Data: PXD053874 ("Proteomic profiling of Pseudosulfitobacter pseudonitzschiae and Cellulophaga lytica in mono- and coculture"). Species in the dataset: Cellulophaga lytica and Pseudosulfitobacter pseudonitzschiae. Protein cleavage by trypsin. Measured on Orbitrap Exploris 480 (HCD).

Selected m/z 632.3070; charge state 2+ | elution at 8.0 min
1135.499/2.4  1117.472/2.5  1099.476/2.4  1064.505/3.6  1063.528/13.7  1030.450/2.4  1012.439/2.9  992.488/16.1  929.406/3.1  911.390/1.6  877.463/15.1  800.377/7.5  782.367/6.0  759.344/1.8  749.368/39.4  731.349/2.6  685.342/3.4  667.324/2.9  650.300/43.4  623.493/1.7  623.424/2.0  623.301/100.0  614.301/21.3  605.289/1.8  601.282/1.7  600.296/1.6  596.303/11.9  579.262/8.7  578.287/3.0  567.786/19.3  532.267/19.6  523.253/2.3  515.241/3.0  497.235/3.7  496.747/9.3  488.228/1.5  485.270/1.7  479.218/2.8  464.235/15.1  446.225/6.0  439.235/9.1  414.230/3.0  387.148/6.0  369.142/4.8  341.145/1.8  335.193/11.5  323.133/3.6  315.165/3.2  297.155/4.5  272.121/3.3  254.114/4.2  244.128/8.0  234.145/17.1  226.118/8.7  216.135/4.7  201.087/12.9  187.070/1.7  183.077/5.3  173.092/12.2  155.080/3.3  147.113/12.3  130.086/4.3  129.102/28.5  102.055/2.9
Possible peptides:
1. EAADKVADETSK 0.99
Theoretical neutral mass: 1262.5990 Da | Precursor error: +0.3 ppm | Bond coverage: 11 of 11 | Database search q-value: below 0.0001 | Species: Cellulophaga lytica | Observed mass: 1262.599 Da | Residues whose order the peaks leave open: none
Identified fragments: 102.055 a1, 129.102 y1-H2O, 130.086 y1-NH3, 147.113 y1, 173.092 a2, 183.077 b2-H2O, 187.070 internal-AD, 201.087 b2, 216.135 y2-H2O, 234.145 y2, 244.128 a3, 254.114 b3-H2O, 272.121 b3, 315.165 internal-ADK, 335.193 y3, 369.142 b4-H2O, 387.148 b4, 439.235 y8^2+, 446.225 y4-H2O, 464.235 y4, 496.747 y9^2+, 497.235 b5-H2O, 515.241 b5, 532.267 y10^2+, 567.786 y11^2+, 579.262 y5, 596.303 b6-H2O, 623.301 parent-H2O^2+, 650.300 y6, 731.349 y7-H2O, 749.368 y7, 782.367 b8-H2O, 800.377 b8, 877.463 y8, 992.488 y9, 1063.528 y10